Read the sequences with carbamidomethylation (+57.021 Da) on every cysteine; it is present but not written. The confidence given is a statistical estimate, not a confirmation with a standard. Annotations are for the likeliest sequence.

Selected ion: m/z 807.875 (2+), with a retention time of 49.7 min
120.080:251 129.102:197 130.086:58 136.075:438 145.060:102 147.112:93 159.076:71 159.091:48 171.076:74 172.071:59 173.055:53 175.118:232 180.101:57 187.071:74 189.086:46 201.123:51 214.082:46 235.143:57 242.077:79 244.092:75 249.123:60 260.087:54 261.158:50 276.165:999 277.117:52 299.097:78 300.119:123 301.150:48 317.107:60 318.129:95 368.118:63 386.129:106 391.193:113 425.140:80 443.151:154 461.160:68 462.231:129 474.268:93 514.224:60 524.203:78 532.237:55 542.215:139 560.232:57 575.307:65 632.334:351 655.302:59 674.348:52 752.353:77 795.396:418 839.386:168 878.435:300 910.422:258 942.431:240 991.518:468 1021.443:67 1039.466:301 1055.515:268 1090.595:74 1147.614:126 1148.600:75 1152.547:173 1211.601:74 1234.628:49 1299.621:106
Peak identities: imm(Y) (136.075) | a2 (145.060) | internal AD-CO (159.076) | b2 (173.055) | y1 (175.118) | internal AD (187.071) | b3-H2O (242.077) | b3 (260.087) | y2 (276.165) | b4-H2O (299.097) | internal GSGV (301.150) | b4 (317.107) | b5-H2O (386.129) | y3 (391.193) | b6-H2O (443.151) | b6 (461.160) | y4 (462.231) | a7 (532.237) | b7-H2O (542.215) | b7 (560.232) | y5 (575.307) | y6 (632.334) | b8-H2O (655.302) | y7 (795.396) | y8-CH4SO (878.435) | y8 (942.431) | y9-CH4SO (991.518) | y9 (1055.515) | y11-CH4SO (1147.614) | y11 (1211.601)
Suggested sequence: DGSGSGVLM[+15.9949]YGLADTR 99%
Modified residues: oxidation on M9; Elemental formula: C66H107N19O26S; Calculated mass: 1613.7355 Da; Protein match: Iron starvation induced protein (ISIP2A, B7FYL2); Residues: 311-326; Organism: Phaeodactylum tricornutum; Order not shown by the fragments: D1-G2

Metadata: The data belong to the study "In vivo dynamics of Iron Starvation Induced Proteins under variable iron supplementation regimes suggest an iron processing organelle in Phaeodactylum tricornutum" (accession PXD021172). The sample under study is from Phaeodactylum tricornutum. Experimental condition: material: cells. Digestion of the proteins employed trypsin. The instrument used was Q Exactive Plus.